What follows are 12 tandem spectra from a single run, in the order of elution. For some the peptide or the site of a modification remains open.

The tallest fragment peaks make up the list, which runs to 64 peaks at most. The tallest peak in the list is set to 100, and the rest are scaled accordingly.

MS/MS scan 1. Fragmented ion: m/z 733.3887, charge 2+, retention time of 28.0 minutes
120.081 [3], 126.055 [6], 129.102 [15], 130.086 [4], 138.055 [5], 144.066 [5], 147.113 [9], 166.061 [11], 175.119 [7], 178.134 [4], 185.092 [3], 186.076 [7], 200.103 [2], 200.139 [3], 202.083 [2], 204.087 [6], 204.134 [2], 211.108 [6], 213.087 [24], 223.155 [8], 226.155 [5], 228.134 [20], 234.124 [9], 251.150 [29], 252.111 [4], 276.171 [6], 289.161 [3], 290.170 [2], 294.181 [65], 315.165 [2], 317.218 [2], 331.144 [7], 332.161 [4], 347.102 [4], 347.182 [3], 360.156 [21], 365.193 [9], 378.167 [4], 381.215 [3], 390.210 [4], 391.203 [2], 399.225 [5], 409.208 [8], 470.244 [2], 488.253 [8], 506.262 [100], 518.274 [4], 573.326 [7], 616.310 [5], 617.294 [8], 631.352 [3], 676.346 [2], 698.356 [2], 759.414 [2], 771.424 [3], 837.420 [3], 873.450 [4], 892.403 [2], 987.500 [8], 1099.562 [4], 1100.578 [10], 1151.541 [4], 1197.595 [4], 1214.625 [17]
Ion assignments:
y1 175.119
y3 390.210
y4 518.274
y5 631.352
y6 759.414
y7 873.450
y8 987.500
y9 1100.578
y10 1214.625
y11(2+) 676.346
b2 251.150
b3 365.193
y10-17 1197.595
b3-18 347.182
a2 223.155
Best match: LHNLNNQIQSQR as its M+1 isotope (prob. 99%)
Calculated mass: 1463.7593 Da; Bond coverage: 10 of 11; Observed mass: 1464.763 Da (M+1 peak)

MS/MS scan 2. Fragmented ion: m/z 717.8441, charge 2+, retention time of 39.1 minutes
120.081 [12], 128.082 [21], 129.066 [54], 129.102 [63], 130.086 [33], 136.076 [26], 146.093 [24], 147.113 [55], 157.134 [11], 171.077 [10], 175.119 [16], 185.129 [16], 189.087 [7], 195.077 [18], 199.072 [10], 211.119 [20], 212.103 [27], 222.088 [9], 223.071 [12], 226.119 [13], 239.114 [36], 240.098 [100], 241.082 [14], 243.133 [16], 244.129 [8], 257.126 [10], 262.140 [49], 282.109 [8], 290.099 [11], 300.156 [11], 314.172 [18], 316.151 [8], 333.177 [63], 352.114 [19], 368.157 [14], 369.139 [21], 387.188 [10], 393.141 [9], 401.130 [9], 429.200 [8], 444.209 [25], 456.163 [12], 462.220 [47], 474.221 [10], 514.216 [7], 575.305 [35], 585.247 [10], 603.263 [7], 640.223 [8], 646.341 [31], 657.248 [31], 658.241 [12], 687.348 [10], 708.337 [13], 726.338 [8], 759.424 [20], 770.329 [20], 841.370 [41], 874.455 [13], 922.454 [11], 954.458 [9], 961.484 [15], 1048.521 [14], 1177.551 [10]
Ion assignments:
y1 147.113
y2 262.140
y3 333.177
y4 462.220
y5 575.305
y6 646.341
y7 759.424
y8 874.455
y9 961.484
y10 1048.521
y11 1177.551
b2 257.126
y1-18 129.102
y1-17 130.086
y2-18 244.129
y3-17 316.151
y4-18 444.209
b2-18 239.114
b2-17 240.098
b3-18 368.157
b3-17 369.139
b6-18 657.248
b7-18 770.329
b8-18 841.370
b9-18 954.458
prec-18(2+) 708.337
LA-28 internal 157.134
LA internal 185.129
LE internal 243.133
SSD internal 290.099
DLA internal 300.156
ALE internal 314.172
SDLA internal 387.188
LEAD internal 429.200
Best match: QQESSDLALEADK as its M+1 isotope (prob. 99%)
Calculated mass: 1432.6682 Da; Bond coverage: 11 of 12; Observed mass: 1433.674 Da (M+1 peak)

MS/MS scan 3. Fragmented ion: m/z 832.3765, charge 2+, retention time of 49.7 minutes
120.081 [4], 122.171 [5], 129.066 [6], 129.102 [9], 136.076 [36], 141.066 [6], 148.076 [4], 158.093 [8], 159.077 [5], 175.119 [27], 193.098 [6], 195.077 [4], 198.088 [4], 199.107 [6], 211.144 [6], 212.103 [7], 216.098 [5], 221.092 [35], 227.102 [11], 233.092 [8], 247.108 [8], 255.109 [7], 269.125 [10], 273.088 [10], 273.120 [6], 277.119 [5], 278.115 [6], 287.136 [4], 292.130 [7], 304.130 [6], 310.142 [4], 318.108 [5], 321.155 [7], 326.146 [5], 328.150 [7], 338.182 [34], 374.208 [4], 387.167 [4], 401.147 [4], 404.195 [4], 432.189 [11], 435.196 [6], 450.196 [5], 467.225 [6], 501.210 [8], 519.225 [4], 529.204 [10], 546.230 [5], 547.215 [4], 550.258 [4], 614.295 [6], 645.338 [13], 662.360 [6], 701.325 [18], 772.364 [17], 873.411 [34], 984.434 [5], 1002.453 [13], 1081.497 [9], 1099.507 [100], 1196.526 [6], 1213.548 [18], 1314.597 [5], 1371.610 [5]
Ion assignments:
y1 175.119
y2 338.182
y3 467.225
y4 614.295
y5 701.325
y6 772.364
y7 873.411
y8 1002.453
y9 1099.507
y9(2+) 550.258
y10 1213.548
y11 1314.597
y12 1371.610
b2 221.092
b3 292.130
b5 450.196
b12 1196.526
y1-17 158.093
y2-17 321.155
y8-18 984.434
y9-18 1081.497
b5-18 432.189
b6-18 546.230
b6-17 547.215
a2 193.098
GA internal 129.066
GT-18 internal 141.066
GT internal 159.077
TN-18 internal 198.088
PE-28 internal 199.107
NP internal 212.103
TN internal 216.098
PE internal 227.102
GTN-18 internal 255.109
GTN internal 273.120
FE internal 277.119
GAGT internal 287.136
PET-18 internal 310.142
PET internal 328.150
immonium F 120.081
immonium Y 136.076
Best match: YGAGTNPETASFEYR as its M+1 isotope (prob. 99%)
Calculated mass: 1661.7322 Da; Bond coverage: 13 of 14; Observed mass: 1662.738 Da (M+1 peak)

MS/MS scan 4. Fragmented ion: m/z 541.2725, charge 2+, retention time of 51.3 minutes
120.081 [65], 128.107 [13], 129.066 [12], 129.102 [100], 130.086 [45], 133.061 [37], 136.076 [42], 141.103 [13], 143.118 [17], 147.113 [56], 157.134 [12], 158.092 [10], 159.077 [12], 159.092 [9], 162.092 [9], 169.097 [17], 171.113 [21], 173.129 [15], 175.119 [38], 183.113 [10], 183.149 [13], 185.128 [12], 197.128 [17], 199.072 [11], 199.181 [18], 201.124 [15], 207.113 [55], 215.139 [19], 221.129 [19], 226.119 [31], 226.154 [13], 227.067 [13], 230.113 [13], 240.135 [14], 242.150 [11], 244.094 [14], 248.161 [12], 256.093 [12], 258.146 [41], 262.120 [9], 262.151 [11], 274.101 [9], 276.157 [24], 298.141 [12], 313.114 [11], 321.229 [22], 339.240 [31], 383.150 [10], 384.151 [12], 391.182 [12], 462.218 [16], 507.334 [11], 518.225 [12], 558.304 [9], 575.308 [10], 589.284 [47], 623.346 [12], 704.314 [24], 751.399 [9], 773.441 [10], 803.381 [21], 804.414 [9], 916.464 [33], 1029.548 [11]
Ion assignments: no assignments
Best match: unknown
Observed mass: 1080.530 Da

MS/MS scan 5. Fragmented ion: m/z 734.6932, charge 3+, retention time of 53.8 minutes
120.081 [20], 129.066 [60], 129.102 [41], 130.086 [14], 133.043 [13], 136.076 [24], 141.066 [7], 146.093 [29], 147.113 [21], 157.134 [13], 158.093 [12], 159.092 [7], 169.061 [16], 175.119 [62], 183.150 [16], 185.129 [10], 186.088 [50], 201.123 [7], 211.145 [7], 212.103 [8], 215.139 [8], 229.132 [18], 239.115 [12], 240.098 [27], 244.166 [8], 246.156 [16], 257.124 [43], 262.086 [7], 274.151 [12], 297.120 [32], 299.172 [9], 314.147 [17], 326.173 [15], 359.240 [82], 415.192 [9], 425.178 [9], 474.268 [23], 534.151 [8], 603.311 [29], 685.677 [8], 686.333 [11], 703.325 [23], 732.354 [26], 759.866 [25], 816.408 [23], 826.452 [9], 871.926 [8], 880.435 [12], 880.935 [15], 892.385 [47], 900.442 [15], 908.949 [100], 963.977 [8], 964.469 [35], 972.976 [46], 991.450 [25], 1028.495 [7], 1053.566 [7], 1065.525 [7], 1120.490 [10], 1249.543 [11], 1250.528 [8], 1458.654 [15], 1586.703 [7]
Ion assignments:
y1 175.119
y2 246.156
y3 359.240
y4 474.268
y5 603.311
y6 732.354
y7 892.385
y8 991.450
y9 1120.490
y10 1249.543
y11(2+) 703.325
y12(2+) 759.866
y13(2+) 816.408
y14(2+) 880.435
y15(2+) 908.949
y16(2+) 972.976
y18(2+) 1065.525
b2 129.066
b3 257.124
y1-17 158.093
y14-17(2+) 871.926
y15-17(2+) 900.442
y16-18(2+) 963.977
y16-17(2+) 964.469
y17-17(2+) 1028.495
b3-18 239.115
b3-17 240.098
b5-17 425.178
a3 229.132
IA-28 internal 157.134
IA internal 185.129
GQ internal 186.088
GQL internal 299.172
GQQ internal 314.147
REE internal 415.192
C[Carbamidomethyl]EED internal 534.151
immonium C(cam) 133.043
y14(2+) iso1 880.935
Best match: AGQQGQLLREEVC[Carbamidomethyl]EEDIAR as its M+1 isotope (prob. 99%)
Calculated mass: 2200.0542 Da; Bond coverage: 18 of 18; Observed mass: 2201.058 Da (M+1 peak)

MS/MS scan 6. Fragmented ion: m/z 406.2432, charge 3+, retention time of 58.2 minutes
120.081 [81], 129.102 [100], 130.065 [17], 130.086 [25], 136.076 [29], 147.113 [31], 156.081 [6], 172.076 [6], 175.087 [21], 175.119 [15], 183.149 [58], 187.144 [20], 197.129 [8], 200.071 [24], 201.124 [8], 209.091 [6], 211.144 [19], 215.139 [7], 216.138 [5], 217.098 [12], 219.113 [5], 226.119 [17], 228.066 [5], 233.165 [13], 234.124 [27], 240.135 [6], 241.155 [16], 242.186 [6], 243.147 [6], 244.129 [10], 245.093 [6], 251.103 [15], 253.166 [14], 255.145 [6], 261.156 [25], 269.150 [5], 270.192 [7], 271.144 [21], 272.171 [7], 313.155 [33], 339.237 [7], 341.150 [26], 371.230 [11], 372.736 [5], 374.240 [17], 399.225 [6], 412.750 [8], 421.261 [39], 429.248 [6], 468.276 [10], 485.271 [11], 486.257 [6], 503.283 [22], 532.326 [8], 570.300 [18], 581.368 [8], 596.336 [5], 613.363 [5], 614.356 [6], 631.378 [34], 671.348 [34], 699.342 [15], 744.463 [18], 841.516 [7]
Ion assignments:
y1 147.113
y2 261.156
y3 374.240
y4 503.283
y5 631.378
y6 744.463
y6(2+) 372.736
y7 841.516
y7(2+) 421.261
y1-18 129.102
y1-17 130.086
y2-18 243.147
y2-17 244.129
y4-18 485.271
y4-17 486.257
y5-18 613.363
y5-17 614.356
y7-17(2+) 412.750
b2-17 245.093
a2 234.124
PLK internal 339.237
LKE internal 371.230
PLKEL internal 581.368
immonium F 120.081
Best match: NFLPLKELNK as its M+1 isotope (prob. 99%)
Calculated mass: 1214.7023 Da; Bond coverage: 7 of 9; Observed mass: 1215.708 Da (M+1 peak)

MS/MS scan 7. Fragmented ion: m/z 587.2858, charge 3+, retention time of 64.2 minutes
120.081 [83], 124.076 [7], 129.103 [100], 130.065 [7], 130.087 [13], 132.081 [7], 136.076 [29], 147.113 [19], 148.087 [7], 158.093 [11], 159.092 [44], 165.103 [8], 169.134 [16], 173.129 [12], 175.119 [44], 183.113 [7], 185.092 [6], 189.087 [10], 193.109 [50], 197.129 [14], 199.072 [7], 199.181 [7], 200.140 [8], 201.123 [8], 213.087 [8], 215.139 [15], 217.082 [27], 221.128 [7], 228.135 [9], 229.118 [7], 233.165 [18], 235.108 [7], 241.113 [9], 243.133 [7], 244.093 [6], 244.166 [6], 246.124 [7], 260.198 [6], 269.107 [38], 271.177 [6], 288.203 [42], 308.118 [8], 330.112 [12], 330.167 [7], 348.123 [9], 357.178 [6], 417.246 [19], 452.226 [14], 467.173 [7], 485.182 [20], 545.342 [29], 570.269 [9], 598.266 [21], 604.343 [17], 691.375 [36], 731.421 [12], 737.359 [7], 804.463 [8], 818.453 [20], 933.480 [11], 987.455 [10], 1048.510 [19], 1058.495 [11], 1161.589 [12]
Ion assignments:
y1 175.119
y2 288.203
y3 417.246
y4 545.342
y5 731.421
y6 818.453
y7 933.480
y8 1048.510
y9 1161.589
b2 269.107
b4 485.182
b5 598.266
y1-17 158.093
y2-17 271.177
y12-17(2+) 737.359
b4-18 467.173
a2 241.113
a5 570.269
MSE-18 internal 330.112
SEI internal 330.167
MSE internal 348.123
immonium W 159.092
Best match: HMSEILDDSWKELR as its M+1 isotope (prob. 90%)
Calculated mass: 1757.8407 Da; Bond coverage: 11 of 13; Observed mass: 1758.836 Da (M+1 peak)

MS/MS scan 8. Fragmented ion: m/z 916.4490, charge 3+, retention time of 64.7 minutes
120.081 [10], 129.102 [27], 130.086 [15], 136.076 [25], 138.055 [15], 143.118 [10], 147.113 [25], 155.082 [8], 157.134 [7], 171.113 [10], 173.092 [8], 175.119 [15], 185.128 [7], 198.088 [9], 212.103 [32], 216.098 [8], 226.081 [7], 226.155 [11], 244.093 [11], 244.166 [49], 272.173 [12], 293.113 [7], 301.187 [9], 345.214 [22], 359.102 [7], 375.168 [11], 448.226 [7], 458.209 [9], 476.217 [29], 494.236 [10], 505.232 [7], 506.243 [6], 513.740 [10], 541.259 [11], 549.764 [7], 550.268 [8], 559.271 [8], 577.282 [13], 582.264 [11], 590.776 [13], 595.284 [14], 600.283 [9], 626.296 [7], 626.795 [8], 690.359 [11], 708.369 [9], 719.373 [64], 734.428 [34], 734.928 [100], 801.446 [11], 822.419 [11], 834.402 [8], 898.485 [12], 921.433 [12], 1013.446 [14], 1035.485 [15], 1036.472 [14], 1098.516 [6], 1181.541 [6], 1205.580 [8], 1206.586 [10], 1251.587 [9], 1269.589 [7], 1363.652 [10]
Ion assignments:
y1 147.113
y2 244.166
y3 345.214
y6 719.373
y7 834.402
y8 921.433
y9 1035.485
y11 1205.580
y13 1363.652
b2 244.093
b4 494.236
b5 595.284
b6 708.369
b7 822.419
b9(2+) 513.740
b12 1269.589
b24(2+) 1251.587
y1-18 129.102
y1-17 130.086
y2-18 226.155
b2-18 226.081
b6-18 690.359
b9-17(2+) 505.232
b11-17 1181.541
b11-18(2+) 590.776
b12-18(2+) 626.296
a2 216.098
IG-28 internal 143.118
AT-18 internal 155.082
AI-28 internal 157.134
IG internal 171.113
AT internal 173.092
AI internal 185.128
PN internal 212.103
INM[Oxidation] internal 375.168
TINM[Oxidation] internal 476.217
immonium Y 136.076
b12-18(2+) iso1 626.795
y11 iso1 1206.586
Best match: ENLHTINM[Oxidation]GATAIGTGINSDPNYTPK as its M+2 isotope (prob. 99%)
Calculated mass: 2744.3076 Da; Bond coverage: 16 of 25; Observed mass: 2746.325 Da (M+2 peak)

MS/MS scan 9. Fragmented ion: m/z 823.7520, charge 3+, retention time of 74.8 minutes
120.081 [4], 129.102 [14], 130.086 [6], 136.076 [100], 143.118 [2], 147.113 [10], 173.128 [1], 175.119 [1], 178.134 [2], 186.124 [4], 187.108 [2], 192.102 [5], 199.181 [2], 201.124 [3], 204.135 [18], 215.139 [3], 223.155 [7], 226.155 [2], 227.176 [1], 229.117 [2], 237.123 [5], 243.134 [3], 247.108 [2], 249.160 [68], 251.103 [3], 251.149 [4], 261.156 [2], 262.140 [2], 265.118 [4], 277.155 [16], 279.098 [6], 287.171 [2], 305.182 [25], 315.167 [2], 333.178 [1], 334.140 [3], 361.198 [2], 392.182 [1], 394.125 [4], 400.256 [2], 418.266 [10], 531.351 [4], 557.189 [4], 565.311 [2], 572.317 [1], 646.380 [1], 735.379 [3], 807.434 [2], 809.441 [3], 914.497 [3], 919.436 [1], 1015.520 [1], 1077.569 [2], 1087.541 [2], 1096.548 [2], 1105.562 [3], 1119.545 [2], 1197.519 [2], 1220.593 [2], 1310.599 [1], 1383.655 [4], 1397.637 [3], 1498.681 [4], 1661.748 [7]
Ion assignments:
y1 147.113
y2 204.135
y3 305.182
y4 418.266
y5 531.351
y6 646.380
y7 809.441
y9 1087.541
y19(2+) 1096.548
b2 277.155
y1-18 129.102
y1-17 130.086
y2-18 186.124
y2-17 187.108
y3-18 287.171
y4-18 400.256
y4-17(2+) 201.124
a2 249.160
IL-28 internal 199.181
LT internal 215.139
IL internal 227.176
DI internal 229.117
YT-28 internal 237.123
YT-18 internal 247.108
YD-28 internal 251.103
YT internal 265.118
YD internal 279.098
SLN internal 315.167
YDI internal 392.182
DYD internal 394.125
YDYD internal 557.189
immonium Y 136.076
Best match: YIYTSLNRPSSVYDYDILTGK as its M+1 isotope (prob. 90%)
Calculated mass: 2467.2271 Da; Bond coverage: 9 of 20; Observed mass: 2468.234 Da (M+1 peak)

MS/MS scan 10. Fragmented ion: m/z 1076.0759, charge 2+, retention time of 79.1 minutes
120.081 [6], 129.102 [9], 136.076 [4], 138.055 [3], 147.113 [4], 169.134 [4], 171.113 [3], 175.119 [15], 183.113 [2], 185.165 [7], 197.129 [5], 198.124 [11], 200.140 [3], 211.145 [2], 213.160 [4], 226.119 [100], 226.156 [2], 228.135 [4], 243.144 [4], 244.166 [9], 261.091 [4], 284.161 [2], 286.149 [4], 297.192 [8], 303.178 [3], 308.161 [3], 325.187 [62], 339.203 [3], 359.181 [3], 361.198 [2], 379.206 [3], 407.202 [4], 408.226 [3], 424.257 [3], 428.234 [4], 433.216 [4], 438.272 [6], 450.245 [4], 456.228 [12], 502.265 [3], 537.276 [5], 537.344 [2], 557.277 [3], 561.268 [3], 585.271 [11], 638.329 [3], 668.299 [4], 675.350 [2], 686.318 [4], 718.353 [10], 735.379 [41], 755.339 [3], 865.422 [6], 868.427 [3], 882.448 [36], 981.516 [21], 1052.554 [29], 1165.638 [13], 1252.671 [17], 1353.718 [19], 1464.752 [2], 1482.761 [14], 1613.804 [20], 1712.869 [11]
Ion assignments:
y1 175.119
y2 303.178
y3 450.245
y4 537.276
y5 638.329
y6 735.379
y7 882.448
y8 981.516
y9 1052.554
y10 1165.638
y11 1252.671
y12 1353.718
y13 1482.761
y14 1613.804
y15 1712.869
b2 213.160
b4 438.272
b5 537.344
y2-17 286.149
y3-17 433.216
y6-17 718.353
y7-17 865.422
y13-18 1464.752
a2 185.165
AV internal 171.113
PQ-28 internal 198.124
QV-28 internal 200.140
LP internal 211.145
PQ internal 226.119
QV internal 228.135
ME internal 261.091
PQV internal 325.187
LPQ internal 339.203
PQVM internal 456.228
PTSFQ internal 561.268
PQVME internal 585.271
PQVMET internal 686.318
immonium F 120.081
Best match: VLPQVMETSLAVFPTSFQR as its M+1 isotope (prob. 99%)
Calculated mass: 2149.1242 Da; Bond coverage: 16 of 18; Observed mass: 2150.137 Da (M+1 peak)

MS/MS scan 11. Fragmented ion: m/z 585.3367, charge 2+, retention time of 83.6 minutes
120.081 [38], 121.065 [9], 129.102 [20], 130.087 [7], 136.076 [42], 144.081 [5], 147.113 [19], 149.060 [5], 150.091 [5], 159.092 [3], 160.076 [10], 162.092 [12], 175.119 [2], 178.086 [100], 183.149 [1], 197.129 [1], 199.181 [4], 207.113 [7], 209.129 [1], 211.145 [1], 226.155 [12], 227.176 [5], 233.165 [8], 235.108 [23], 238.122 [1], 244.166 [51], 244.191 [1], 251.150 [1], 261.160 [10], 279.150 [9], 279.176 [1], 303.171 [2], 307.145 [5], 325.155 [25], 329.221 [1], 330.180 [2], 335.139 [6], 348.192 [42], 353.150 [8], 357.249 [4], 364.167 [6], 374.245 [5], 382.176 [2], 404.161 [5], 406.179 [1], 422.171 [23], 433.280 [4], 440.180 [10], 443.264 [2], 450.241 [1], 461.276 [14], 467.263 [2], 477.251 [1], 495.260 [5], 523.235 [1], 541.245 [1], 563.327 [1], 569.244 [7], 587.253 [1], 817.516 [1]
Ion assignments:
y1 147.113
y2 244.166
y3 357.249
y7 817.516
b2 353.150
b3 440.180
b4 587.253
y1-18 129.102
y1-17 130.087
y2-18 226.155
b2-18 335.139
b3-18 422.171
b4-18 569.244
a1 178.086
a2 325.155
IP-28 internal 183.149
II-28 internal 199.181
FS-28 internal 207.113
IP internal 211.145
II internal 227.176
FI-28 internal 233.165
FS internal 235.108
FI internal 261.160
SFI-18 internal 330.180
SFI internal 348.192
FSF-18 internal 364.167
FII internal 374.245
FSF internal 382.176
SFII internal 461.276
FSFI internal 495.260
immonium F 120.081
immonium Y 136.076
Best match: [Acetyl]-YFSFIIIPK (prob. 90%)
Calculated mass: 1168.6532 Da; Bond coverage: 6 of 8; Observed mass: 1168.659 Da

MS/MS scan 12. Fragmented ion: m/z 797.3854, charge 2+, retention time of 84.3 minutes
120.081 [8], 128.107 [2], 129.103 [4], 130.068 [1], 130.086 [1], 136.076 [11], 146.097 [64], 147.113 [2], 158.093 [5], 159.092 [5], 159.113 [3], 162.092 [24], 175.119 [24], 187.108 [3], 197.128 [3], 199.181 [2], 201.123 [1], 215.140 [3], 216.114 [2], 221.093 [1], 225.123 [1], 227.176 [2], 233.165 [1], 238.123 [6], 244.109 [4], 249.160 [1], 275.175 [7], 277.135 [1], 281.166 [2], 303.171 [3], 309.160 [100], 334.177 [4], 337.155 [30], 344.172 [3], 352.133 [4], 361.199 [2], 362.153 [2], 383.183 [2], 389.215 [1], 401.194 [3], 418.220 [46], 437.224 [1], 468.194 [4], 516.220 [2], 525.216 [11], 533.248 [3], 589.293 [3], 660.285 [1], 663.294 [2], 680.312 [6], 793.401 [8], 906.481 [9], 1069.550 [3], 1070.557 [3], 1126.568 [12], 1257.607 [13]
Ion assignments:
y1 175.119
y2 361.199
y3 418.220
y4 533.248
y5 680.312
y6 793.401
y7 906.481
y8 1069.550
y9 1126.568
y10 1257.607
b2 337.155
b3 468.194
b4 525.216
y1-17 158.093
y2-17 344.172
y3-17 401.194
y4-17 516.220
y5-17 663.294
a1 162.092
a2 309.160
LL-28 internal 199.181
GW-28 internal 216.114
GY internal 221.093
LL internal 227.176
GW internal 244.109
GYL internal 334.177
MGY internal 352.133
immonium F 120.081
immonium Y 136.076
immonium W 159.092
y8 iso1 1070.557
Best match: [Delta:H(2)C(2)]-YFMGYLLFDGWR (prob. 85%)
Calculated mass: 1592.7486 Da; Bond coverage: 10 of 11; Observed mass: 1592.756 Da

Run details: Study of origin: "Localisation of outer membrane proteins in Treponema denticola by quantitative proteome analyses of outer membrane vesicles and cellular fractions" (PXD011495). The sample was taken from Treponema denticola ATCC 35405. The sample: strain: ATCC 35405. Protein digestion was performed with trypsin. Setup: Q Exactive, HCD.